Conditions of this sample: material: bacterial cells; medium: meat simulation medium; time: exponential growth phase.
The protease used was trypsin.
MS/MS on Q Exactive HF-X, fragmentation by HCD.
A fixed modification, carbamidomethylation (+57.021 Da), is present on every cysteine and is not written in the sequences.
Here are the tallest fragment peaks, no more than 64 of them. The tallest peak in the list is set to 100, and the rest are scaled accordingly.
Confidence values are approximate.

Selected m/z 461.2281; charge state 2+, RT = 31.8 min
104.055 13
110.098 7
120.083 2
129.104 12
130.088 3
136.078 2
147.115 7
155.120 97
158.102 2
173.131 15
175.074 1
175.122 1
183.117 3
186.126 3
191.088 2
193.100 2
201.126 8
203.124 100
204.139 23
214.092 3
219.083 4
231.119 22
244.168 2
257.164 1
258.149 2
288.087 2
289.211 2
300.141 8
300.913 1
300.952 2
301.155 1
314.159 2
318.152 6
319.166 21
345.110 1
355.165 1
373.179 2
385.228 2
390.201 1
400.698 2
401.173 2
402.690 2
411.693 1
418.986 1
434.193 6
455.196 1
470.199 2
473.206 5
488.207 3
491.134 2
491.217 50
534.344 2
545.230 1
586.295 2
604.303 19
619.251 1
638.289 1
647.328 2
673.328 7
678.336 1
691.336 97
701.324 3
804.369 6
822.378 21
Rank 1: VMSIGDDGK
ID confidence: 0.99
Molecular formula: C37H64N10O15S
Monoisotopic mass: 920.4273 Da
Matched intensity: 75%
Cleavages seen: 8 of 8
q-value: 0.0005
Order not shown by the fragments: none
Assignments: 104.06 immonium M; 129.10 y1-H2O; 130.09 y1-NH3; 147.12 y1; 173.13 int SI-CO; 183.12 int SI-H2O; 186.13 y2-H2O; 191.09 int MS-CO; 201.13 int SI; 203.12 a2; 204.14 y2; 219.08 int MS; 231.12 b2; 258.15 int SIG; 288.09 int GDD; 300.14 b3-H2O; 301.16 y3-H2O; 318.15 b3; 319.17 y3; 345.11 int GDDG; 373.18 int SIGD; 401.17 int IGDD; 402.69 y8-H2O++; 411.69 y8++; 434.19 y4; 473.21 y5-H2O; 491.22 y5; 586.30 y6-H2O; 604.30 y6; 673.33 y7-H2O; 691.34 y7; 804.37 y8-H2O; 822.38 y8